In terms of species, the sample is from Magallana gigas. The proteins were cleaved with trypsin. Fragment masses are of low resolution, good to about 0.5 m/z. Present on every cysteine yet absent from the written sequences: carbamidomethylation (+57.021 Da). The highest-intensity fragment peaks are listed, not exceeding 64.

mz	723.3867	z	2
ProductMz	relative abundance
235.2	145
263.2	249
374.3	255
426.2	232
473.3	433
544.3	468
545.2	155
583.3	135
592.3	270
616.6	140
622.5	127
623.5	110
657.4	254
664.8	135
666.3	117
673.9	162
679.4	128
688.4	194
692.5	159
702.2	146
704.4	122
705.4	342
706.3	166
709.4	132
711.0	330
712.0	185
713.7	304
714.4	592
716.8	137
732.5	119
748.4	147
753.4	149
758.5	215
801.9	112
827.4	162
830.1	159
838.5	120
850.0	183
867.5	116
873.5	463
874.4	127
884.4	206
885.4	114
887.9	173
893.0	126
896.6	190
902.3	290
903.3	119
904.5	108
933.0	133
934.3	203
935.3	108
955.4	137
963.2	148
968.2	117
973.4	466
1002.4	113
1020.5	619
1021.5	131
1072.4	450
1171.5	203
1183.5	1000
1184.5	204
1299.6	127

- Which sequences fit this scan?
  VYYFDTLAVVQK
P(correct): 0.99

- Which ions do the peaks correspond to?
  374.3 -> y3, 473.3 -> y4, 544.3 -> y5, 657.4 -> y6, 758.5 -> y7, 873.5 -> y8, 1020.5 -> y9, 1183.5 -> y10, 592.3 -> y10 2+, 673.9 -> y11 2+, 263.2 -> b2, 426.2 -> b3, 688.4 -> b5, 902.3 -> b7, 973.4 -> b8, 1072.4 -> b9, 1171.5 -> b10, 1299.6 -> b11, 884.4 -> b7-H2O, 955.4 -> b8-H2O, 235.2 -> a2, 714.4 -> p-H2O 2+, 874.4 -> y8 iso1, 885.4 -> b7-H2O iso1, 903.3 -> b7 iso1, 1021.5 -> y9 iso1, 1184.5 -> y10 iso1

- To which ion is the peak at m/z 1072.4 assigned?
  The signal at m/z 1072.4 is annotated b9: the first 9 residues (VYYFDTLAV), charge 1+.

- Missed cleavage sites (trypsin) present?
  Missed sites: 0.

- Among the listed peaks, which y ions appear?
  y3, y4, y5, y6, y7, y8, y9, y10 and y11.

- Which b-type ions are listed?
  b2, b3, b5, b7, b8, b9, b10 and b11.